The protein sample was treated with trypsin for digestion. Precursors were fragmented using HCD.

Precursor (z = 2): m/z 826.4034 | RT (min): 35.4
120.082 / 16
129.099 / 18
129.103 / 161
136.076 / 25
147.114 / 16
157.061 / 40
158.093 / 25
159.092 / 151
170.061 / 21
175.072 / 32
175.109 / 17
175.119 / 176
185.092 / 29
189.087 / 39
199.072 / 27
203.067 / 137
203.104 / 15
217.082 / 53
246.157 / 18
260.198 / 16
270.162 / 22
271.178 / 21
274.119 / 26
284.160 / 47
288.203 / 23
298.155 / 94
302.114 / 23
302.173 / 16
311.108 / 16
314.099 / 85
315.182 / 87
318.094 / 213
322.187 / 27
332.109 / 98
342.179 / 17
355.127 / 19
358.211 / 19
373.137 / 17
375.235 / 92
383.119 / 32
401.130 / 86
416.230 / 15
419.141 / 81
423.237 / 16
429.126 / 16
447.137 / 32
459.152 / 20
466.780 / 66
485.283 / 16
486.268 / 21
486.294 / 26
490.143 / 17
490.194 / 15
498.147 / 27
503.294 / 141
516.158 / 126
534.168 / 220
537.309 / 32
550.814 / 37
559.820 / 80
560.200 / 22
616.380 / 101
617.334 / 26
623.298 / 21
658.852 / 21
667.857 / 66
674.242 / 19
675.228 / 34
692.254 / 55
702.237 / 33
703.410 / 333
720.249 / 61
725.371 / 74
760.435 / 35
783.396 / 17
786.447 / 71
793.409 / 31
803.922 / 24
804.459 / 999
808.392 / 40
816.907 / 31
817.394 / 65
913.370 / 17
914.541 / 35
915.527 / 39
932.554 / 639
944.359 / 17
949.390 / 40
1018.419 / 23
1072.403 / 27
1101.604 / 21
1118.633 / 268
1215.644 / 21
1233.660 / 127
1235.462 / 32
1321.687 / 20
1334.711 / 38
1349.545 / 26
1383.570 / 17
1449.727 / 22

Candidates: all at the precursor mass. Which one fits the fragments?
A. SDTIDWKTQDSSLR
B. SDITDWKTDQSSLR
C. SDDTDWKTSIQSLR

Choice C, SDDTDWKTSIQSLR. The number of matched b and y ions is 6 for A, 6 for B and 23 for C.

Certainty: 0.99
Peak identities: y7 804.459, y8 932.554, y6 703.410, y9 1118.633, b5 534.168, b3 318.094, y1 175.119, imm. W 159.092, y4 503.294, b2 203.067, y10 1233.660, b5-H2O 516.158, y5 616.380, DDT internal 332.109, y3 375.235, WK internal 315.182, b4-H2O 401.130, DDT-H2O internal 314.099, b4 419.141, y9++ 559.820, y12++ 725.371, y7-H2O 786.447, y11++ 667.857, y8++ 466.780, p-H2O++ 817.394, b6 720.249, a6 692.254, DT internal 217.082, TSI-H2O internal 284.160, b8 949.390, y8-NH3 915.527, TS internal 189.087, y11 1334.711, y9-H2O++ 550.814, y8-H2O 914.541, b6-H2O 702.237, a2 175.072, DDTD internal 447.137, DT-H2O internal 199.072, DW-CO internal 274.119, y10++ 617.334, y1-NH3 158.093, y2 288.203, b9-H2O 1018.419, DW internal 302.114, y12 1449.727, y11-H2O++ 658.852, y9-NH3 1101.604, y4-NH3 486.268, y2-NH3 271.178, y10-H2O 1215.644, y3-NH3 358.211, y4-H2O 485.283, TSI internal 302.173, WKT internal 416.230